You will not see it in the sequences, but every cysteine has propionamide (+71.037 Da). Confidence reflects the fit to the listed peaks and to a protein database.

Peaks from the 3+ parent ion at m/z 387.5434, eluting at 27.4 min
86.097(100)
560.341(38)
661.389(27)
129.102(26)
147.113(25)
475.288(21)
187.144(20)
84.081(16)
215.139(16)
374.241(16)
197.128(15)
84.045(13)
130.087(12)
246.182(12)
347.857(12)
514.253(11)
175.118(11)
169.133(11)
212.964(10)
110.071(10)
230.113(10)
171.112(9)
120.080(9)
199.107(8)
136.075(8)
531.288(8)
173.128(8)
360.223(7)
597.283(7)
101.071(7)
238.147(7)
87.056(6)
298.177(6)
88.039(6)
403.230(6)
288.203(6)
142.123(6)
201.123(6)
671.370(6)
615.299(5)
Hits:
1. TPVTDTATGAVK 99%
Modified residues: none | Molecular formula: C49H85N13O19 | Error: -0.1 ppm | Intensity explained: 35% | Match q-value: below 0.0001 | Protein's organism: Bos taurus
Ions assigned:
86.097(100) ?
560.341(38) ?
661.389(27) ?
129.102(26) y(1)-H2O
147.113(25) y(1)
475.288(21) y(5)
187.144(20) ?
84.081(16) immonium K-NH3
215.139(16) ?
374.241(16) y(4)
197.128(15) ?
84.045(13) ?
130.087(12) y(1)-NH3
246.182(12) y(2)
347.857(12) ?
514.253(11) b(5)
175.118(11) ?
169.133(11) ?
212.964(10) ?
110.071(10) ?
230.113(10) internal-ATG
171.112(9) a(2)
120.080(9) ?
199.107(8) b(2)
136.075(8) ?
531.288(8) ?
173.128(8) ?
360.223(7) ?
597.283(7) b(6)-H2O
101.071(7) ?
238.147(7) y(5)²⁺
87.056(6) ?
298.177(6) b(3)
88.039(6) immonium D
403.230(6) ?
288.203(6) ?
142.123(6) ?
201.123(6) ?
671.370(6) ?
615.299(5) b(6)

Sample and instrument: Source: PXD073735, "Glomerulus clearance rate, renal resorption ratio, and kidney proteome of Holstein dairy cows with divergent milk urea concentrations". organism=Bos taurus. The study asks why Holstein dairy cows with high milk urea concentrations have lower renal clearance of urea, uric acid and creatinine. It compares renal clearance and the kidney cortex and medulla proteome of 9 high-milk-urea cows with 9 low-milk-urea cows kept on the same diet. Sample details: strain: German Holstein; material: kidney cortex and medulla; medium: total mixed ration, 15% crude protein. Protein cleavage by trypsin. Mass spectrometer: Q Exactive HF.